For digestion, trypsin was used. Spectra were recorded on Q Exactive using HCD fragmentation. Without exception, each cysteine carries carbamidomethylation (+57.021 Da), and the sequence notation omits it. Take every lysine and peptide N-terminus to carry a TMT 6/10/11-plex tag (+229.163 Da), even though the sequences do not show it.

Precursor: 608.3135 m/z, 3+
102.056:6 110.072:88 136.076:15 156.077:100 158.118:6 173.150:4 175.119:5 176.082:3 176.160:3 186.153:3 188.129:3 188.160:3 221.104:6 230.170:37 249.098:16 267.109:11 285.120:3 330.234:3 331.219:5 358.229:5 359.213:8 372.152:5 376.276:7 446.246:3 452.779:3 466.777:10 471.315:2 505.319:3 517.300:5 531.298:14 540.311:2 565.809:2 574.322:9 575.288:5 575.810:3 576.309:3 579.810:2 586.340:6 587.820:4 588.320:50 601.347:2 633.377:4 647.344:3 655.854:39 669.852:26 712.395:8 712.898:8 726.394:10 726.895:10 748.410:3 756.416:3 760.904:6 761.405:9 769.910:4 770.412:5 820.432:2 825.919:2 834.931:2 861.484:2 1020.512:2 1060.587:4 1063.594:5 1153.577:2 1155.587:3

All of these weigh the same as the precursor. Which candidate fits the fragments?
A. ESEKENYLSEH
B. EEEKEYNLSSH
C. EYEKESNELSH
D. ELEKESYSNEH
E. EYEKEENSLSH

Choose A, ESEKENYLSEH.

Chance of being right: 99%
Fragment assignments: 156.08 y(1)+, 285.12 y(2)+, 372.15 y(3)+, 359.21 b(1)+, 446.25 b(2)+, 575.29 b(3)+, 466.78 b(4)++, 531.30 b(5)++, 588.32 b(6)++, 669.85 b(7)++, 726.39 b(8)++, 769.91 b(9)++, 267.11 y(2)-H2O+, 579.81 b(6)-NH3++, 760.90 b(9)-H2O++, 825.92 b(10)-NH3++, 331.22 a(1)+, 102.06 E immonium, 110.07 H immonium, 136.08 Y immonium, 230.17 intact tag, 726.90 b(8)++ 13C, 761.41 b(9)-H2O++ 13C, 770.41 b(9)++ 13C